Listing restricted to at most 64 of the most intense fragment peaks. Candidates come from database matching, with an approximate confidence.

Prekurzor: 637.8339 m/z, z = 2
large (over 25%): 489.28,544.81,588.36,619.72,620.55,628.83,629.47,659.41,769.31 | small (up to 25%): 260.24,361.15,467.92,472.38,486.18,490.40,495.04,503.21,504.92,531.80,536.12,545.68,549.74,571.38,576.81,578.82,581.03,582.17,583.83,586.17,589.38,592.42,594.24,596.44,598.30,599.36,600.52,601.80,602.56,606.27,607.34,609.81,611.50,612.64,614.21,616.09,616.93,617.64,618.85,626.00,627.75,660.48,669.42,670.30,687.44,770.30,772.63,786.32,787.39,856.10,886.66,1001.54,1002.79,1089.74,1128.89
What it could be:
- DASDNLAVQTLK (high, 99%)
Mass error: +1.5 ppm; Backbone bonds with an ion: 8 of 11; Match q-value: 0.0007; Protein's organism: Mus musculus
Fragment matches: 260.24 -> y2 | 361.15 -> y3 or a4 | 472.38 -> y4-NH3 | 486.18 -> b5-NH3 | 489.28 -> y4 | 490.40 -> y4 M+1 | 503.21 -> b5 | 544.81 -> y10++ | 588.36 -> y5 | 589.38 -> y5 M+1 | 598.30 -> b6-H2O | 599.36 -> b6-NH3 | 600.52 -> b6-NH3 M+1 | 616.09 -> b6 | 616.93 -> b6 M+1 | 628.83 -> prec-H2O++ | 659.41 -> y6 | 660.48 -> y6 M+1 | 669.42 -> b7-H2O | 670.30 -> b7-NH3 | 687.44 -> b7 | 769.31 -> b8-NH3 | 770.30 -> b8-NH3 M+1 | 772.63 -> y7 | 786.32 -> b8 | 787.39 -> b8 M+1 | 886.66 -> y8 | 1001.54 -> y9

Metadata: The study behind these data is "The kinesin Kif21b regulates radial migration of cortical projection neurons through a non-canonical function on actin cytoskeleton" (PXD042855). Sampled organism(s): Mus musculus. Experimental condition: material: brain cortex; time: embryonic day 18. Proteins were proteolysed with trypsin. Instrument used: Orbitrap Exploris 480. Fragmentation used: CID. Low-resolution MS/MS; allow 0.5 m/z on fragment masses.